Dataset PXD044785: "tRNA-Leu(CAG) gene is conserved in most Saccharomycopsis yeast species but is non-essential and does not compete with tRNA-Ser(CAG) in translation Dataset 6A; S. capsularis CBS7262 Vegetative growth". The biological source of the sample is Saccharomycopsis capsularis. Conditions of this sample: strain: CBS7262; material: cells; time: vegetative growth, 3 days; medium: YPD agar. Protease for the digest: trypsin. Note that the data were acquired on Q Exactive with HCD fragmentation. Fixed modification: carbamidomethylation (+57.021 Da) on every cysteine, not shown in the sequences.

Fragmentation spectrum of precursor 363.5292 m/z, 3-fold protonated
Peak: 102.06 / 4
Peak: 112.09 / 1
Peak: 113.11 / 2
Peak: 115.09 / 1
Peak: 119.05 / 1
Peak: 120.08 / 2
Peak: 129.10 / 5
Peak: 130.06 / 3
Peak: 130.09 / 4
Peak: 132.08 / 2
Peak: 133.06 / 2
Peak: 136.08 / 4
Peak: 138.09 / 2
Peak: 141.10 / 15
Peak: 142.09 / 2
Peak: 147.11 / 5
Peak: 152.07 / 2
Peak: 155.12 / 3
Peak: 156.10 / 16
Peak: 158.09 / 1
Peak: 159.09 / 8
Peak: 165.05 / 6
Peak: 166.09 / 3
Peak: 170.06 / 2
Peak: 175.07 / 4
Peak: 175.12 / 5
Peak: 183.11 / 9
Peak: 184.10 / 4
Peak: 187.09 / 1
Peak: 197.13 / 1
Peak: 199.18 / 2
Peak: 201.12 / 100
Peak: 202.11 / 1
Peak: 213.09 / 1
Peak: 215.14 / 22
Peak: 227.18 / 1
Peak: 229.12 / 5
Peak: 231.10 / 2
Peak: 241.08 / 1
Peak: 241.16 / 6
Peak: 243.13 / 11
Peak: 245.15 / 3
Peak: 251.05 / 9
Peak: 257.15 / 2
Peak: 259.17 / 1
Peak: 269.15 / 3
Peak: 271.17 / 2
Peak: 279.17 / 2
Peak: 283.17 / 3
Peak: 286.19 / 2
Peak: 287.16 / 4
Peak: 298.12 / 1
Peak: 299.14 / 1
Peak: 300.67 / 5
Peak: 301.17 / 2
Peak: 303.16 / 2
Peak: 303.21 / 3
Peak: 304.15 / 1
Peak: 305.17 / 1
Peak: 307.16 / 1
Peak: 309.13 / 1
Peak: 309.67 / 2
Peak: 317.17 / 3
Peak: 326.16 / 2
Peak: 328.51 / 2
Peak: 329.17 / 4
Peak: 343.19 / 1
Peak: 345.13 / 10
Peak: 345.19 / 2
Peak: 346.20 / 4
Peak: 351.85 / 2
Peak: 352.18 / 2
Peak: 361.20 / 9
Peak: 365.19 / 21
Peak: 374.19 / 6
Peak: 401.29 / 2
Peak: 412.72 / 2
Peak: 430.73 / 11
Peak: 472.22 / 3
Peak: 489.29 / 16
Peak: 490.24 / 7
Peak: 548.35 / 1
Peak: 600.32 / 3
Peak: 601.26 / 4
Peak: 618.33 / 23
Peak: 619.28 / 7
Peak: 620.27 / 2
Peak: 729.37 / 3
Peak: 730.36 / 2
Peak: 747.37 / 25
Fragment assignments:
- E immonium, 102.06
- R-NH3 immonium, 112.09
- y1-H2O, 129.10
- y1-NH3, 130.09
- y1, 147.11
- W immonium, 159.09
- int(LI-CO), 199.18
- a2, 201.12
- int(IE-CO), 215.14
- int(LI), 227.18
- b2, 229.12
- int(IE), 243.13
- y3²⁺, 245.15
- y2-NH3, 286.19
- y4-H2O²⁺, 300.67
- y2, 303.21
- y4²⁺, 309.67
- int(WR), 343.19
- y5-H2O²⁺, 365.19
- y5²⁺, 374.19
- y6²⁺, 430.73
- y3, 489.29
- y4-H2O, 600.32
- y4, 618.33
- y5-H2O, 729.37
- y5, 747.37
Top hit: DLIEEWRK [0.99]
Modified residues: none
Elemental formula: C49H77N13O15
Error: -0.4 ppm
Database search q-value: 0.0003
Neutral mass: 1087.566 Da